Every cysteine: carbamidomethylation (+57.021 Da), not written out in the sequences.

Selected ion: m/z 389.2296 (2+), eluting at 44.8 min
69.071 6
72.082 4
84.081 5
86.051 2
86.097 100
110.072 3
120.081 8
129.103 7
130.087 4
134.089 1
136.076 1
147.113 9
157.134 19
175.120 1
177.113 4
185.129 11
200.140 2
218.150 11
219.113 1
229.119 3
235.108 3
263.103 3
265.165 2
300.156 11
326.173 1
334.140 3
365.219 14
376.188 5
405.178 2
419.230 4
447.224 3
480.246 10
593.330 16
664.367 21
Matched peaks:
- y1 +K, 147.113
- y2 +A, 218.150
- y3 +F, 365.219
- y4 +D, 480.246
- y5 +L, 593.330
- y6 +A, 664.367
- b2 +IA, 185.129
- y1-H2O, 129.103
- y1-NH3, 130.087
- y2-H2O, 200.140
- a2, 157.134
- internal FA, 219.113
- internal LD, 229.119
- internal DF-CO, 235.108
- internal DF, 263.103
- internal ALD, 300.156
- internal DFA, 334.140
- internal LDF, 376.188
- internal ALDF, 447.224
- imm(K-NH3), 84.081
- imm(L/I), 86.097
- imm(F), 120.081
Best match: IALDFAK [very strong]
Mods: none
Chemical formula: C37H60N8O10
Theoretical neutral mass: 776.4432 Da
Matched intensity: 89%
Backbone bonds with an ion: 6 of 6
Protein: Oxidoreductase, short chain dehydrogenase/reductase family protein (FUT82_04375, A0A0B7GW07)
Location: 21-27
Stretches of unproven order: none

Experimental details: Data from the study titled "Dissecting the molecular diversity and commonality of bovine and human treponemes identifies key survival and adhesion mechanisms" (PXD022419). Conditions of this sample: organism: Treponema phagedenis; material: cell pellet. Digest: trypsin. Instrument used: Q Exactive.